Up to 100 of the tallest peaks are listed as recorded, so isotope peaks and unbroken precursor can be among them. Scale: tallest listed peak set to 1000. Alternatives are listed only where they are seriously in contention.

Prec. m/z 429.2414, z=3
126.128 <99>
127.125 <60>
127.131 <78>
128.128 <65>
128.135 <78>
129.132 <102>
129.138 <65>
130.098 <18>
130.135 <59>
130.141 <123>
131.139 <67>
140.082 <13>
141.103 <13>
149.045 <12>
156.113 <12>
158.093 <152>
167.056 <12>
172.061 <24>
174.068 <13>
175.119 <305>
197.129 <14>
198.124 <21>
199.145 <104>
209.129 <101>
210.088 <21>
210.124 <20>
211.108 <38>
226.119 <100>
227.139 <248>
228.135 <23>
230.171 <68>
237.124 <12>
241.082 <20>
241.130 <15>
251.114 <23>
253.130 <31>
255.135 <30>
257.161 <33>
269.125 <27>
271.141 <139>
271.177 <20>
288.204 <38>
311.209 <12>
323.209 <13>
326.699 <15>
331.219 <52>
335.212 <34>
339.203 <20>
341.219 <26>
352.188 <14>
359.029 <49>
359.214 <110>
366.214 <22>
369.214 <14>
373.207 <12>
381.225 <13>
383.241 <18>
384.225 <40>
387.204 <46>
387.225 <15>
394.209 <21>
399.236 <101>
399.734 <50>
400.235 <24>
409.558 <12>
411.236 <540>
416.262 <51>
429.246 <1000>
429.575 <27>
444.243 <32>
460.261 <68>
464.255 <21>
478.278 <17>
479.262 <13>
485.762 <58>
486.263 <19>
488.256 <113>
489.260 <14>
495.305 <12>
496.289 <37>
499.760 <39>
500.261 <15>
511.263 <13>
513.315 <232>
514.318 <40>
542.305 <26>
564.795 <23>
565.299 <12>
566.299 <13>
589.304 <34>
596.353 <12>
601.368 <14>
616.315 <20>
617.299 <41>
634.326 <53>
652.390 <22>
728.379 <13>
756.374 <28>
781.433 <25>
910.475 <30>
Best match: [TMT6plex]-EEERPQIR
Chance of being right: 0.99
Also possible: none in contention
Mods: a TMT 6/10/11-plex tag on the N-terminus
Monoisotopic mass: 1284.6989 Da
Precursor mass error: +2.7 ppm
Intensity explained: 44%
Cleavages seen: 7 of 7
Protein's organism: Mus musculus
Order taken from the database: none
Peak labels:
| m/z | ion |
|---|---|
| 175.12 | y1+ |
| 513.32 | y4+ |
| 158.09 | y1-NH3+ |
| 130.14 | reporter ion |
| 488.26 | b2+ |
| 359.21 | b1+ |
| 129.13 | reporter ion |
| 399.24 | y3-NH3+ |
| 126.13 | reporter ion |
| 128.14 | reporter ion |
| 127.13 | reporter ion |
| 230.17 | whole tag |
| 460.26 | a2+ |
| 131.14 | reporter ion |
| 128.13 | reporter ion |
| 129.14 | reporter ion |
| 127.13 | reporter ion |
| 130.14 | reporter ion |
| 331.22 | a1+ |
| 416.26 | y3+ |
| 387.20 | b4++ |
| 617.30 | b3+ |
| 514.32 | y4+ isotope |
| 499.76 | b6++ |
| 288.20 | y2+ |
| 496.29 | y4-NH3+ |
| 335.21 | y5++ |
| 589.30 | a3+ |
| 257.16 | y4++ |
| 910.48 | y7-NH3+ |
| 756.37 | b4-NH3+ |
| 781.43 | y6-NH3+ |
| 400.24 | y3-NH3+ isotope |
| 652.39 | y5-NH3+ |
| 464.26 | y7++ |
| 339.20 | internal PQI |
| 271.18 | y2-NH3+ |
| 326.70 | y5-NH3++ |
| 500.26 | b6++ isotope |
| 489.26 | b2+ isotope |
| 511.26 | internal ERPQ |
| 495.31 | y4-H2O+ |

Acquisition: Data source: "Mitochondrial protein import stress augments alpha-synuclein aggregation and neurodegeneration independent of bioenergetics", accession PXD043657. The sample is from Mus musculus. Recorded for this sample: material: spinal cord, Triton X-100 insoluble fraction; extract: 0.5% Triton X-100 insoluble fraction. The protease here was trypsin. Measurements were performed with Orbitrap Fusion Lumos as the instrument.